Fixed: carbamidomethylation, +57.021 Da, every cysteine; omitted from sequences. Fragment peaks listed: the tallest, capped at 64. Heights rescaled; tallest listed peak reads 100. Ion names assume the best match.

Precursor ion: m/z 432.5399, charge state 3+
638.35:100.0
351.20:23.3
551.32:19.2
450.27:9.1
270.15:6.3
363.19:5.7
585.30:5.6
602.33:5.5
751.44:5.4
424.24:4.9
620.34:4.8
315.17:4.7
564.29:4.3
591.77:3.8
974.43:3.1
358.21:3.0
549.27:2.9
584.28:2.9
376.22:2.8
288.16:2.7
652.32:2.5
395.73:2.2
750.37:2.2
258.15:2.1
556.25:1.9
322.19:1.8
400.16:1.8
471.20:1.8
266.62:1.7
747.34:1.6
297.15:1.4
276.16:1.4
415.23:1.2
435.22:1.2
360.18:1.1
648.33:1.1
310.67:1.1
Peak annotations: y2 (276.16); y3 (363.19); y4 (549.27); y7 (974.43); y8(2+) (556.25); y9(2+) (591.77); b3 (322.19); b5 (584.28); b6 (747.34); y2-H2O (258.15); y4-NH3(2+) (266.62)
Putative IDs:
- IAHFDYWSEK (0.90)
PTMs: none
Elemental formula: C62H82N14O17
Calculated mass: 1294.5982 Da
Precursor mass error: -0.3 ppm
Taxon: Myxococcus xanthus
Observed mass: 1294.598 Da
Residues the ladder does not order: F4-D5, E9-K10

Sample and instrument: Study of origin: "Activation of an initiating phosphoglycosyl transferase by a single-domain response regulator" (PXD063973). The sample originates from Myxococcus xanthus DK 1622. The sample: strain: DK1622 background; material: cells. The digesting enzyme was trypsin. The measurements used Orbitrap Exploris 480 as the mass spectrometer and HCD for fragmentation.